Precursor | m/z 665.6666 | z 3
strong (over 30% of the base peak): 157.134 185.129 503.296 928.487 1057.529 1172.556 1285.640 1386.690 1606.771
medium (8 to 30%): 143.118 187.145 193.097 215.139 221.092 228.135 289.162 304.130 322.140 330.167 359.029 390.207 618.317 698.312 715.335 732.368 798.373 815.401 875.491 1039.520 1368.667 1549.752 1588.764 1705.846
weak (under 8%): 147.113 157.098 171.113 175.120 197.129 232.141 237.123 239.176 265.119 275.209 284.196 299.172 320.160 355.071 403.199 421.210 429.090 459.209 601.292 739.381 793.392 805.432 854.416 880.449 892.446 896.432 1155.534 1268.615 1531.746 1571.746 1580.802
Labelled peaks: [(175.120, "y1"), (232.141, "y2"), (289.162, "y3"), (390.207, "y4"), (503.296, "y5"), (618.317, "y6"), (732.368, "y7"), (185.129, "b2"), (284.196, "b3"), (601.292, "y6-17"), (715.335, "y7-17"), (1588.764, "b14-17"), (157.134, "a2"), (228.135, "AVG internal"), (304.130, "GYT-18 internal"), (320.160, "VGY internal"), (322.140, "GYT internal"), (330.167, "TLD internal"), (421.210, "VGYT internal"), (459.209, "TLDE internal")]
Ranked matches:
#1 LAVGYTLDELM(cam)NDITGGR: 20%
#2 LAVGYTLDE(cam)LMNDITGGR: 10%
#3 LAVGYTLD(cam)ELMNDITGGR: 5%
Measured neutral mass: 1993.978 Da

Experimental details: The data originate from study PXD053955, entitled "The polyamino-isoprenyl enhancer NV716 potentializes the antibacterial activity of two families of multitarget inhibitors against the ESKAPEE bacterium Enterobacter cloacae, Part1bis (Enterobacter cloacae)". The material is from Enterobacter cloacae. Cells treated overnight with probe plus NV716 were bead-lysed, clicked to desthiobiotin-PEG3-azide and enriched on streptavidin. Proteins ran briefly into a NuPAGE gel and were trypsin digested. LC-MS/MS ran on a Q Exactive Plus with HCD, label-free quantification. Sample details: strain: ATCC 23355; material: cell lysate; extract: streptavidin enrichment of click-labelled proteins. Peptides were generated by digestion with trypsin. The experiment used Q Exactive Plus as its mass spectrometer. The peak lists were processed by MaxQuant, which moves fragments of known charge to their 1+ m/z.